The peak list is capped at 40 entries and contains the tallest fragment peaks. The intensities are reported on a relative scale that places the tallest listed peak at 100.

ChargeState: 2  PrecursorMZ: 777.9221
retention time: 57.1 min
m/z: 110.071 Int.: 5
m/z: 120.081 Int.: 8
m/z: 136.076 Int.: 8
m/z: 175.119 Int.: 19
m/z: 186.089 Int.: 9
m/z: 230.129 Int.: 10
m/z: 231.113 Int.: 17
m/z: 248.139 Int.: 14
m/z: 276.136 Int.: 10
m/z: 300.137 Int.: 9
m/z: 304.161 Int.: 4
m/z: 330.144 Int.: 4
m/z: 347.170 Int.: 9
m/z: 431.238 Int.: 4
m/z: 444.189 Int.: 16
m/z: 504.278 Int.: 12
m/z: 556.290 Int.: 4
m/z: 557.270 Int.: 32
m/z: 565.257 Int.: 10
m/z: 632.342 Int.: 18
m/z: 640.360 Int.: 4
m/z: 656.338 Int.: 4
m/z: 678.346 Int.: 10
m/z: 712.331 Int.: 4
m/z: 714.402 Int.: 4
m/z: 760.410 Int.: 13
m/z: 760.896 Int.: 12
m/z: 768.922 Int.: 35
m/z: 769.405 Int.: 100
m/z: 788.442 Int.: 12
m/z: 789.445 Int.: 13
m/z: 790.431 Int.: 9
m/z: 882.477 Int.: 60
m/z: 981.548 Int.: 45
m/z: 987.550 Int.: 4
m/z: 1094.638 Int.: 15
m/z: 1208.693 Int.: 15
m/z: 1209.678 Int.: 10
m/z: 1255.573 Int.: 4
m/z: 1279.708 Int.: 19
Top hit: QFANLVLHQTVER (99%)
Mods: none; Formula: C69H111N21O20; Cleavages seen: 10 of 12; From protein: U6 snRNA-associated Sm-like protein LSm1 (LSM1, O15116); Species: Homo sapiens; Residues whose order the peaks leave open: Q1-F2, T10-V11
Peak labels:
ion	m/z
y1 +R	175.12
y2 +E	304.16
y4 +TV	504.28
y5 +Q	632.34
y6 +H	769.41
y7 +L	882.48
y8 +V	981.55
y9 +L	1094.64
y10 +N	1208.69
y11 +A	1279.71
y11^2+	640.36
b2 +QF	276.14
b3 +A	347.17
b3-NH3	330.14
b4-NH3	444.19
b5-H2O	556.29
b5-NH3	557.27
b6-NH3	656.34
a2	248.14
parent-H2O^2+	768.92
AN internal	186.09
Imm-H	110.07
Imm-F	120.08

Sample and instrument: Sample: Homo sapiens. Fragmentation: HCD.